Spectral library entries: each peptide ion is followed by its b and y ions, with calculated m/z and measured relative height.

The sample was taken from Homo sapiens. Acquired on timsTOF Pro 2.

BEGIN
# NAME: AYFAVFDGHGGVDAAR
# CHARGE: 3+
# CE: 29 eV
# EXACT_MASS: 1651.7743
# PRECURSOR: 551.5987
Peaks
317.193 77 "y(3)"
382.176 100 "b(3)"
420.210 39 "y(9)++"
453.213 66 "b(4)"
477.723 84 "y(10)++"
531.289 42 "y(5)"
551.257 95 "y(11)++"
588.310 34 "y(6)"
600.791 79 "y(12)++"
645.331 19 "y(7)"
699.350 97 "b(6)"
839.412 23 "y(9)"
954.439 77 "y(10)"
1101.507 48 "y(11)"
END

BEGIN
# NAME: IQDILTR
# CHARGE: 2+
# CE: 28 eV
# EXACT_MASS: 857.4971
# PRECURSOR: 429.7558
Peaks
242.150 15 "b(2)"
357.177 8 "b(3)"
389.251 20 "y(3)"
502.335 45 "y(4)"
617.362 100 "y(5)"
745.420 23 "y(6)"
END

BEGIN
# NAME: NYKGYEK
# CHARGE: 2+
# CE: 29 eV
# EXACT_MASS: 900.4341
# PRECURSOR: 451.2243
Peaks
276.155 35 "y(2)"
278.114 5 "b(2)"
439.219 5 "y(3)"
463.230 25 "b(4)"
496.240 100 "y(4)"
624.335 60 "y(5)"
626.293 13 "b(5)"
787.398 18 "y(6)"
END

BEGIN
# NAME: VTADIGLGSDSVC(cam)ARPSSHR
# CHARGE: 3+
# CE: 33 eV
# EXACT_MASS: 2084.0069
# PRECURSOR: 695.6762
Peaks
387.187 48 "b(4)"
405.720 31 "y(7)++"
500.271 26 "b(5)"
557.293 55 "b(6)"
578.786 95 "y(10)++"
583.295 35 "y(5)"
636.299 34 "y(11)++"
670.377 12 "b(7)"
679.815 27 "y(12)++"
708.326 100 "y(13)++"
764.868 69 "y(14)++"
793.379 95 "y(15)++"
849.921 35 "y(16)++"
907.434 83 "y(17)++"
942.953 59 "y(18)++"
993.477 27 "y(19)++"
END

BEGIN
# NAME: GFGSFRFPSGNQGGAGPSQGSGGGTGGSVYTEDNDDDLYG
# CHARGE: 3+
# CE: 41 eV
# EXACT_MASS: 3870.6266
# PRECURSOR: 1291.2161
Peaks
239.103 38 "y(2)"
496.219 25 "b(5)"
652.320 84 "b(6)"
670.313 65 "b(13)++"
698.823 29 "b(14)++"
734.342 100 "b(15)++"
799.389 26 "b(7)"
811.310 27 "y(7)"
918.924 45 "b(19)++"
926.337 24 "y(8)"
1019.462 41 "b(22)++"
1055.380 42 "y(9)"
1076.483 31 "b(24)++"
1127.007 28 "b(25)++"
1156.428 14 "y(10)"
1277.079 55 "b(29)++"
1319.491 13 "y(11)"
1358.610 75 "b(30)++"
1409.134 56 "b(31)++"
1418.559 28 "y(12)"
1467.676 13 "b(15)"
1473.656 12 "b(32)++"
1505.591 56 "y(13)"
1524.698 27 "b(16)"
1588.190 19 "b(34)++"
1619.634 13 "y(15)"
1688.715 45 "y(35)++"
END

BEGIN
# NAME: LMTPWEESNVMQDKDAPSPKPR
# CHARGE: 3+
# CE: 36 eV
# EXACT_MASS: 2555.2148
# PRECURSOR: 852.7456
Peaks
245.132 50 "b(2)"
272.172 65 "y(2)"
341.206 82 "y(6)++"
346.180 69 "b(3)"
376.724 38 "y(7)++"
434.238 35 "y(8)++"
498.285 43 "y(9)++"
681.404 52 "y(6)"
734.882 43 "y(13)++"
752.441 11 "y(7)"
758.354 10 "b(6)"
867.468 27 "y(8)"
899.941 8 "y(16)++"
938.416 16 "b(16)++"
964.463 40 "y(17)++"
995.563 10 "y(9)"
1057.502 32 "y(18)++"
1106.029 63 "y(19)++"
1156.552 100 "y(20)++"
1222.073 31 "y(21)++"
1238.649 33 "y(11)"
1369.689 64 "y(12)"
END

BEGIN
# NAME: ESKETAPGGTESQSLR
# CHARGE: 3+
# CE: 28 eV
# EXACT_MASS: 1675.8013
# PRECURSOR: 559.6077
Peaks
474.219 65 "b(4)"
516.259 100 "y(10)++"
590.326 73 "y(5)"
719.368 71 "y(6)"
877.437 94 "y(8)"
934.459 71 "y(9)"
END

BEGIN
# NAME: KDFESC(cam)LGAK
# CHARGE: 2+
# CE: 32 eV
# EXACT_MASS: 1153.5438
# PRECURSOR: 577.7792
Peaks
275.171 44 "y(3)"
388.255 48 "y(4)"
391.198 28 "b(3)"
520.240 28 "b(4)"
548.286 58 "y(5)"
607.272 15 "b(5)"
635.318 63 "y(6)"
764.361 69 "y(7)"
767.303 11 "b(6)"
911.429 26 "y(8)"
937.408 28 "b(8)"
1008.445 40 "b(9)"
1026.456 100 "y(9)"
END

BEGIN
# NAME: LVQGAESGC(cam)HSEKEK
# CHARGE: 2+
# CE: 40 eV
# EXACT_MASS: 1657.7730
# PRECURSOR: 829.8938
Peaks
276.155 80 "y(2)"
341.218 94 "b(3)"
398.240 64 "b(4)"
404.250 15 "y(3)"
469.277 68 "b(5)"
533.293 48 "y(4)"
598.320 68 "b(6)"
620.325 74 "y(5)"
685.352 18 "b(7)"
757.384 100 "y(6)"
902.404 17 "b(9)"
1039.463 94 "b(10)"
1061.468 15 "y(9)"
1190.511 74 "y(10)"
1261.548 59 "y(11)"
1318.569 39 "y(12)"
END